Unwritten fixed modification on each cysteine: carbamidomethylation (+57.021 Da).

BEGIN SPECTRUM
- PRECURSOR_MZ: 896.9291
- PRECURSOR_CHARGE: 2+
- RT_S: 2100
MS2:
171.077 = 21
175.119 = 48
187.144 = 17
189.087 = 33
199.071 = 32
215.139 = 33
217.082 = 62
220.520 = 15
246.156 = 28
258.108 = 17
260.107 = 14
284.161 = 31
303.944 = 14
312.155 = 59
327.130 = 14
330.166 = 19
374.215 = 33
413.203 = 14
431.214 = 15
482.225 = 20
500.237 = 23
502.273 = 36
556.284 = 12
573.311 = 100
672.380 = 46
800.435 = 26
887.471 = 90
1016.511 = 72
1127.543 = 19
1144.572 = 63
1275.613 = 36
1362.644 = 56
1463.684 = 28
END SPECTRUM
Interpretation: DTLTSMQESQVAQQAR
Reliability: near certain, 99%
Next best: nothing close
Elemental formula: C71H121N23O29S
Calculated mass: 1791.8421 Da
Precursor error: +0.8 ppm
Explained intensity: 90%
Cleavages seen: 14 of 15
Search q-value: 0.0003
Species: Equus caballus
Neutral mass: 1791.844 Da
What each peak is:
175.12 → y1
187.14 → internal-TL-28
189.09 → a2
199.07 → b2-18
215.14 → internal-TL
217.08 → b2
246.16 → y2
258.11 → internal-QE
260.11 → internal-MQ
312.16 → b3-18
330.17 → b3
374.22 → y3
413.20 → b4-18
431.21 → b4
500.24 → b5-18
502.27 → y4
556.28 → y5-17
573.31 → y5
672.38 → y6
800.44 → y7
887.47 → y8
1016.51 → y9
1127.54 → y10-17
1144.57 → y10
1275.61 → y11
1362.64 → y12
1463.68 → y13

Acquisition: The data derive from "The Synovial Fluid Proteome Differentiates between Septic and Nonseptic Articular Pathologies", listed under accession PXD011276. The sample derives from Equus caballus. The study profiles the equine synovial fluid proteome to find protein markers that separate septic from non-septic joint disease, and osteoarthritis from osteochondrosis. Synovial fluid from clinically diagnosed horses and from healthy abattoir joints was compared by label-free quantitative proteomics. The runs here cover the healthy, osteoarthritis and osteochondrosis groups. Sample conditions: material: synovial fluid; health: osteochondrosis; extract: ProteoMiner low-abundance protein enrichment, on-bead tryptic digest. enzyme=trypsin. The data come from Q Exactive.